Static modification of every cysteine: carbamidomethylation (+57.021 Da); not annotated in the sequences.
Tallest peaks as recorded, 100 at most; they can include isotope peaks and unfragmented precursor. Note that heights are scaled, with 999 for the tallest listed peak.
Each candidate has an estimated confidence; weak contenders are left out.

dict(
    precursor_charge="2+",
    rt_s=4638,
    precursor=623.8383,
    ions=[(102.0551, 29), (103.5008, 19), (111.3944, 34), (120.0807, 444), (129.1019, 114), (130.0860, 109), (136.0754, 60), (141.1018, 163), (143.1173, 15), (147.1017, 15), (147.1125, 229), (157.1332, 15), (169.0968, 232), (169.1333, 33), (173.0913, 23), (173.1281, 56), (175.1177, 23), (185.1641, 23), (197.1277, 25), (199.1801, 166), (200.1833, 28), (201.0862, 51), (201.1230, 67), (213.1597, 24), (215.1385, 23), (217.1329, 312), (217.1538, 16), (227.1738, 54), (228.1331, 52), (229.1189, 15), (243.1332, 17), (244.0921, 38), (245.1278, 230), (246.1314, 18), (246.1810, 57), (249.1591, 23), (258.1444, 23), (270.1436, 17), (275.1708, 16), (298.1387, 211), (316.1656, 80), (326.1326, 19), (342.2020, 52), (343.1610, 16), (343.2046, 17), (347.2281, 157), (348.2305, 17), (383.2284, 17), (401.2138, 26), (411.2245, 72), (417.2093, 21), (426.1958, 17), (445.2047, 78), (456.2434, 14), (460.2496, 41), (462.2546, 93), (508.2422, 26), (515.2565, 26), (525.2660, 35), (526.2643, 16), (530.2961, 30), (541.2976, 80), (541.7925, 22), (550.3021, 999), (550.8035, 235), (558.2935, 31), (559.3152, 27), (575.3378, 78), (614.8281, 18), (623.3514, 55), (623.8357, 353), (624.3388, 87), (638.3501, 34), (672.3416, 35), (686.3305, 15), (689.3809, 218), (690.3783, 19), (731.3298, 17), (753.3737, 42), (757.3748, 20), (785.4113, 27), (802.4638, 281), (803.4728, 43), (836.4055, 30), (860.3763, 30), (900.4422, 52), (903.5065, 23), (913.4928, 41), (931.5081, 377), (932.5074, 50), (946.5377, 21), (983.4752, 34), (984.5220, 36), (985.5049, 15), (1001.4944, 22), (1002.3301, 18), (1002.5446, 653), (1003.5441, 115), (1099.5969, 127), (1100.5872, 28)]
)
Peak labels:
- y(1), 147.1125
- y(2), 246.1810
- y(3), 347.2281
- y(4), 462.2546
- y(5), 575.3378
- y(6), 689.3809
- y(7), 802.4638
- y(8), 931.5081
- y(9), 1002.5446
- y(10), 1099.5969
- y(10)(2+), 550.3021
- b(2), 245.1278
- b(3), 316.1656
- b(4), 445.2047
- b(5), 558.2935
- b(7), 785.4113
- b(8), 900.4422
- b(9), 1001.4944
- y(1)-18, 129.1019
- y(1)-17, 130.0860
- y(8)-18, 913.4928
- y(10)-18(2+), 541.2976
- y(10)-17(2+), 541.7925
- b(9)-18, 983.4752
- a(2), 217.1329
- a(4), 417.2093
- a(5), 530.2961
- parent-18(2+), 614.8281
- parent(2+), 623.8357
- internal-PA-28, 141.1018
- internal-PA, 169.0968
- internal-AE-28, 173.0913
- internal-TV-28, 173.1281
- internal-AE, 201.0862
- internal-TV, 201.1230
- internal-EL-28, 215.1385
- internal-LN, 228.1331
- internal-LD, 229.1189
- internal-EL, 243.1332
- internal-PAE, 298.1387
- internal-NLD, 343.1610
- internal-PAEL, 411.2245
- internal-LNLD, 456.2434
- internal-PAELN, 525.2660
- internal-PAELNL, 638.3501
- imm E, 102.0551
- imm F, 120.0807
- b(2)+i, 246.1314
- y(3)+i, 348.2305
- internal-PAELN+i, 526.2643
- y(10)(2+)+i, 550.8035
- parent(2+)+i, 624.3388
- y(6)+i, 690.3783
- y(7)+i, 803.4728
- y(8)+i, 932.5074
- y(9)+i, 1003.5441
Top candidate: FPAELNLDTVK
Estimated probability: 99%
Calculated mass: 1245.6605 Da | Precursor mass error: +1.2 ppm | Matched intensity: 84% | Bond coverage: 10 of 10 | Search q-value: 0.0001 | Protein's organism: Marchantia polymorpha | Neutral mass: 1245.662 Da | Residues whose order the peaks leave open: none

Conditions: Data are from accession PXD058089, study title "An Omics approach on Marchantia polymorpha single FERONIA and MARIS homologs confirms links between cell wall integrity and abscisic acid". Sample from Marchantia polymorpha. Conditions of this sample: run type: fraction series; material: thallus with rhizoids; pooled conditions: Tak-1, Tak-2, Mpfer-1, Mpmri-1; extract: strong cation exchange fractionation; fraction: SCX fraction 5. Digestion was done with trypsin. The instrument was Q Exactive Plus, and the fragmentation method was HCD.